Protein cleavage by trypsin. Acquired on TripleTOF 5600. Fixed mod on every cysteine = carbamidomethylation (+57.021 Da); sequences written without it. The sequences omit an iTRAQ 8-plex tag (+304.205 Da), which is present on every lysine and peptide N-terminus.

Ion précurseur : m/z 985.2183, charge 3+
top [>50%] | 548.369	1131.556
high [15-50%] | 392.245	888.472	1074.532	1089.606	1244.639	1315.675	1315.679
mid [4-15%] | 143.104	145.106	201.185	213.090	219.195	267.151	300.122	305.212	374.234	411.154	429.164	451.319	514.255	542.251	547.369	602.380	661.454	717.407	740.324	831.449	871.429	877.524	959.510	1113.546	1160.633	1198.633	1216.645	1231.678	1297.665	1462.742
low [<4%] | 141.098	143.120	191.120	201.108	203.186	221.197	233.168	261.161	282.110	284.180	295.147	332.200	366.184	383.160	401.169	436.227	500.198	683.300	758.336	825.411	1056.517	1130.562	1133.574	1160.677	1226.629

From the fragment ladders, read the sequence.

The uncharged mass of the precursor at m/z 985.2183 (3+) is 2952.633 Da.

From the C-terminus, the y series, with water plus one proton (19.018) as its origin:
y1 451.319: +432.301 = K(+304.21)
y2 548.369: +97.050 = P
y3 661.454: +113.085 = L/I
y5 877.524: +216.070 = a gap that fits D + T, or E + S (order open)
y7 1089.606: +212.082 = a gap that fits D + P (order open)
y8 1160.633: +71.027 = A
y9 1231.678: +71.045 = A
Last y -> MH+ (whole peptide): 1721.96 = a gap of unknown composition

Reading from the N-terminal end, the b series starts at a proton (1.007):
b1 392.245: +391.238 = S with the terminal +304.21
b3 602.380: +210.135 = a gap that fits L/I + P (order open)
b4 717.407: +115.027 = D
b5 831.449: +114.042 = N
b6 888.472: +57.023 = G
b7 959.510: +71.038 = A
b8 1074.532: +115.022 = D
b9 1131.556: +57.024 = G
b10 1244.639: +113.083 = L/I
b11 1315.679: +71.040 = A
b12 1462.742: +147.063 = F

Joining the ladders at b 1462.742 and y 1231.678: 260.23 = a gap of unknown composition

What the steps support is S<210.135>DNGADGLAF<260.23>AA<212.082><216.070>LPK; they leave the rest open. Mass does not tell L from I, so L stands for either.

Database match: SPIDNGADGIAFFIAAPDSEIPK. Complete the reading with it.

- PI: calculated 210.137, observed 210.135
- FI: calculated 260.152, observed 260.23
- PD: calculated 212.080, observed 212.082
- SE: calculated 216.075, observed 216.070
The peptide's calculated mass is 2952.569 Da.

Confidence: very strong
Marked peaks:
| m/z | ion |
|---|---|
| 261.161 | internal FI |
| 305.212 | whole tag |
| 392.245 | b_1 |
| 451.319 | y_1 |
| 548.369 | y_2 |
| 602.380 | b_3 |
| 661.454 | y_3 |
| 717.407 | b_4 |
| 831.449 | b_5 |
| 877.524 | y_5 |
| 888.472 | b_6 |
| 959.510 | b_7 |
| 1056.517 | b_8-H2O |
| 1074.532 | b_8 |
| 1089.606 | y_7 |
| 1113.546 | b_9-H2O |
| 1131.556 | b_9 |
| 1160.633 | y_8 |
| 1216.645 | a_10 |
| 1226.629 | b_10-H2O |
| 1231.678 | y_9 |
| 1244.639 | b_10 |
| 1297.665 | b_11-H2O |
| 1315.679 | b_11 |
| 1462.742 | b_12 |